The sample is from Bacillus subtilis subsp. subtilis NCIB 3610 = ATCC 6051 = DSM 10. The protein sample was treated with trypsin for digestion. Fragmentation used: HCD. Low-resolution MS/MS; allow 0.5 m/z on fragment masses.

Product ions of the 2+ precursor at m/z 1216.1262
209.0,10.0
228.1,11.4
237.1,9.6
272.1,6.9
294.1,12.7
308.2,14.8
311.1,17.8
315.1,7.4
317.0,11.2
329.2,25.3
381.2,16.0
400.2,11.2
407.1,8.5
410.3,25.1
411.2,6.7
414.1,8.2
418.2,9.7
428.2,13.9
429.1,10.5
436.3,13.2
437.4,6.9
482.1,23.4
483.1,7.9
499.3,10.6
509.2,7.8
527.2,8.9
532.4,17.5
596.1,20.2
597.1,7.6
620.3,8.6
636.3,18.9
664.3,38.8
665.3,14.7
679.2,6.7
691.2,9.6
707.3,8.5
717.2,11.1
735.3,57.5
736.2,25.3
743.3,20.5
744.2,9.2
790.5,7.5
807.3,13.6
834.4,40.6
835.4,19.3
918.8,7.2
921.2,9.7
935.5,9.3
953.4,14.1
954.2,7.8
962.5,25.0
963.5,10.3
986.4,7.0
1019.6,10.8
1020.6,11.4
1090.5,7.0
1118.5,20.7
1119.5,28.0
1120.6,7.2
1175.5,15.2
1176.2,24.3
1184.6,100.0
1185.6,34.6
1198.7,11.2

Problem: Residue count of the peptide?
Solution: Its length is 23 residues.

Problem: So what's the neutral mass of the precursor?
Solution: Evaluating 2 × (m/z − 1.00728) gives 2430.238 Da.

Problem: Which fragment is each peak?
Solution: b2 228.1, y2 294.1, b3-H2O 311.1, b3 329.2, y3 381.2, a4 400.2, b4 428.2, y4 482.1, y4 13C 483.1, a5 499.3, b5-H2O 509.2, b5 527.2, y5 596.1, y5 13C 597.1, a6 636.3, b6 664.3, b6 13C 665.3, b7 or y14^2 735.3, y6 743.3, y6 13C 744.2, y15-H2O^2 790.5, b8 834.4, b8 13C 835.4, b9 962.5, b9 13C 963.5, b10 1019.6, a11 1090.5, b11 1118.5, b12 1175.5

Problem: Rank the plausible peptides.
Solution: LNTVVHAVQGVGASVQQFNTSM[Oxidation]K, 99%

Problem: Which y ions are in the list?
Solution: y2, y3, y4, y5 and y6.

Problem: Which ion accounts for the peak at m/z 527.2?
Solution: m/z 527.2 is b5: the first 5 residues (LNTVV), charge 1+.

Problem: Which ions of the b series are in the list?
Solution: b2, b3, b4, b5, b6, b8, b9, b10, b11 and b12.

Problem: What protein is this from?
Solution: UPF0478 protein YtxG (ytxG, P40779), residues 76 to 98.